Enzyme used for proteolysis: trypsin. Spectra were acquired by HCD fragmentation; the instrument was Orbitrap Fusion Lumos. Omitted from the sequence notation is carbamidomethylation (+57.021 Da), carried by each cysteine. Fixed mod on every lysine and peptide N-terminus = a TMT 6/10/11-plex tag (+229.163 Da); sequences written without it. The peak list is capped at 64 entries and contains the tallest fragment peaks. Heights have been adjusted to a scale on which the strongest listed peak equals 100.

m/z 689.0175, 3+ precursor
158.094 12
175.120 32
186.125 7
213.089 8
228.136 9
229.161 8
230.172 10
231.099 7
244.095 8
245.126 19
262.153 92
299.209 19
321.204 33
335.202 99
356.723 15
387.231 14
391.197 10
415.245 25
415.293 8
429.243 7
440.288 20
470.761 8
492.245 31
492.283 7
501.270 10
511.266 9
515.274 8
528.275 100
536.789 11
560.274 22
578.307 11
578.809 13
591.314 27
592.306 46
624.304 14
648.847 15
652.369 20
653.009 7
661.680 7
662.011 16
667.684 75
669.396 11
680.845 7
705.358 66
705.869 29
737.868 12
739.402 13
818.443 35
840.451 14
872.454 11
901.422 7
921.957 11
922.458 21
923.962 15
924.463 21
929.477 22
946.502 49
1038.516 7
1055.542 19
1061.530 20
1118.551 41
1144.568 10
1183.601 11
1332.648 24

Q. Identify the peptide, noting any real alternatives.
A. ARPDSTM[Oxidation]DQLNVTESR [99%]

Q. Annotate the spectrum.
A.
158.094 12 y1-NH3+
175.120 32 y1+
186.125 7 n/a
213.089 8 int PD
228.136 9 int LN
229.161 8 b2++
230.172 10 whole tag
231.099 7 int TE
244.095 8 int DQ
245.126 19 y2-NH3+
262.153 92 y2+
299.209 19 n/a
321.204 33 n/a
335.202 99 b4++
356.723 15 n/a
387.231 14 n/a
391.197 10 y3+
415.245 25 n/a
415.293 8 n/a
429.243 7 b6++
440.288 20 b2-NH3+
470.761 8 n/a
492.245 31 y4+
492.283 7 n/a
501.270 10 n/a
511.266 9 n/a
515.274 8 n/a
528.275 100 n/a
536.789 11 n/a
560.274 22 b8++
578.307 11 n/a
578.809 13 n/a
591.314 27 y5+
592.306 46 n/a
624.304 14 b9++
648.847 15 n/a
652.369 20 b4-NH3+
653.009 7 n/a
661.680 7 n/a
662.011 16 n/a
667.684 75 p-CH4SO+++
669.396 11 b4+
680.845 7 b10++
705.358 66 y6+
705.869 29 n/a
737.868 12 b11++
739.402 13 b5-NH3+
818.443 35 y7+
840.451 14 b6-NH3+
872.454 11 n/a
901.422 7 n/a
921.957 11 n/a
922.458 21 n/a
923.962 15 n/a
924.463 21 n/a
929.477 22 y8-NH3+
946.502 49 y8+
1038.516 7 n/a
1055.542 19 b8-CH4SO+
1061.530 20 y9+
1118.551 41 n/a
1144.568 10 y10-CH4SO+
1183.601 11 b9-CH4SO+
1332.648 24 y12-CH4SO+

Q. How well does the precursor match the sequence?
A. The theoretical value, m/z 689.0109, yields a relative error of +9.6 ppm.